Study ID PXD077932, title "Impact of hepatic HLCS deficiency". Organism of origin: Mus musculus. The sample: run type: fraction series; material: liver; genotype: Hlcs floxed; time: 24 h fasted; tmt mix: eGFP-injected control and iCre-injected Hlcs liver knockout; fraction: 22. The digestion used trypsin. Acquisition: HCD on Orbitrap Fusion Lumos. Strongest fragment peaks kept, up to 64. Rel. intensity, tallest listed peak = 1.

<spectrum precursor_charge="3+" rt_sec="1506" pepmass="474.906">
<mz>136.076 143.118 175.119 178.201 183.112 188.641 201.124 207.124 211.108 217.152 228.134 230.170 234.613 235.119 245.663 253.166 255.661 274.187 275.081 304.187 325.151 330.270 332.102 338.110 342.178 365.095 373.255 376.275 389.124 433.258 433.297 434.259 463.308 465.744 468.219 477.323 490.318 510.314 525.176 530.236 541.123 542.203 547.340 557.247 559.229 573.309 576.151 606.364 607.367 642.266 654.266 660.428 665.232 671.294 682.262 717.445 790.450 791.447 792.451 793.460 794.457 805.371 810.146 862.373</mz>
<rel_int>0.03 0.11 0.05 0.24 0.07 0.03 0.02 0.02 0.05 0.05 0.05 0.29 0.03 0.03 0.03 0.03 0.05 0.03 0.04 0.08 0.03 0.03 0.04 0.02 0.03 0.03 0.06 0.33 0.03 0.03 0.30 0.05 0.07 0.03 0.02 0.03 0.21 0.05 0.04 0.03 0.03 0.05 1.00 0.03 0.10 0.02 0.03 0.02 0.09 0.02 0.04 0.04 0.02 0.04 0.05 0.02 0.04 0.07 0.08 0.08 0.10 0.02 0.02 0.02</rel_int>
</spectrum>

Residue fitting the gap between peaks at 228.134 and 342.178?
The peaks are 114.044 apart, matching asparagine (N) with residue mass 114.043.

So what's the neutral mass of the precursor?
1421.696 Da, where the mass equals 3 times (m/z − 1.00728).

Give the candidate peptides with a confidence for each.
- LNNC[+57.0215]GM[+15.9949]GIGGGK[+229.1629], 99%

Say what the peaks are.
* 188.641 = y1²⁺
* 211.108 = b2-NH3
* 217.152 = y2²⁺
* 228.134 = b2
* 230.170 = intact tag
* 245.663 = y3²⁺
* 275.081 = internal NC[+57.0215]
* 325.151 = b3-NH3
* 332.102 = internal NC[+57.0215]G
* 342.178 = b3
* 365.095 = internal C[+57.0215]GM[+15.9949]
* 376.275 = y1
* 389.124 = internal NNC[+57.0215]
* 433.297 = y2
* 490.318 = y3
* 542.203 = b5-NH3
* 547.340 = y4
* 559.229 = b5
* 642.266 = b6-CH4SO
* 660.428 = y5
* 717.445 = y6

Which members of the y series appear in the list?
y1, y2, y3, y4, y5 and y6.